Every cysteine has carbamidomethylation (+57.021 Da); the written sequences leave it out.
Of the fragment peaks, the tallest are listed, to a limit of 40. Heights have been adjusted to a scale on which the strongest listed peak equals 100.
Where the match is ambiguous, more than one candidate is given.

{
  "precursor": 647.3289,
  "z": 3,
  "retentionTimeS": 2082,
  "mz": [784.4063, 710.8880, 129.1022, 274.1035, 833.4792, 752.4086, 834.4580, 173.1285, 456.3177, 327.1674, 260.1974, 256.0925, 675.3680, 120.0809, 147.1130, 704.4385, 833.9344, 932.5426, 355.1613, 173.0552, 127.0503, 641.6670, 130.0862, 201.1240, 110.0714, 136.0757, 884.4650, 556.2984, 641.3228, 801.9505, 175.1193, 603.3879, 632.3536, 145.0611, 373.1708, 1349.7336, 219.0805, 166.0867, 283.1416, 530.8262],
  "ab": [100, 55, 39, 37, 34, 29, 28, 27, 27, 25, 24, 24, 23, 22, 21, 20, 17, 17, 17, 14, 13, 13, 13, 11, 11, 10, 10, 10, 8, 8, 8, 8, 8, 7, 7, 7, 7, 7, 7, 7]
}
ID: GDTVM[Oxidation]ASSDKVETFPVLK (high, 99%)
Mods: oxidation on M5 | Monoisotopic mass: 1938.9608 Da | Error: +2.1 ppm | Intensity explained: 82% | Bonds covered: 13 of 17 | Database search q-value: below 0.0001 | Protein's organism: Scophthalmus maximus | Residues the ladder does not order: G1-D2, S7-D9, P15-V16
Peak assignments:
mz,ion
784.4063,y_14++
710.8880,y_13++
129.1022,y_1-H2O+
274.1035,b_3+
833.4792,y_7+
752.4086,y_14-CH4SO++
173.1285,int. TV-CO
456.3177,y_4+
260.1974,y_2+
256.0925,b_3-H2O+
675.3680,y_12++
120.0809,imm(F)
147.1130,y_1+
704.4385,y_6+
833.9344,y_15++
932.5426,y_8+
355.1613,b_4-H2O+
173.0552,b_2+
130.0862,y_1-NH3+
201.1240,int. TV
884.4650,y_16++
556.2984,y_15+++
641.3228,prec-H2O+++
603.3879,y_5+
145.0611,a_2+
373.1708,b_4+
1349.7336,y_12+
219.0805,int. M[Oxidation]A
530.8262,y_9++

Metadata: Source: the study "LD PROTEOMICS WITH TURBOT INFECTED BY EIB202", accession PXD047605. The sample under study is from Scophthalmus maximus. Peptides were produced with trypsin as the protease. Data were collected with HCD fragmentation on Q Exactive HF.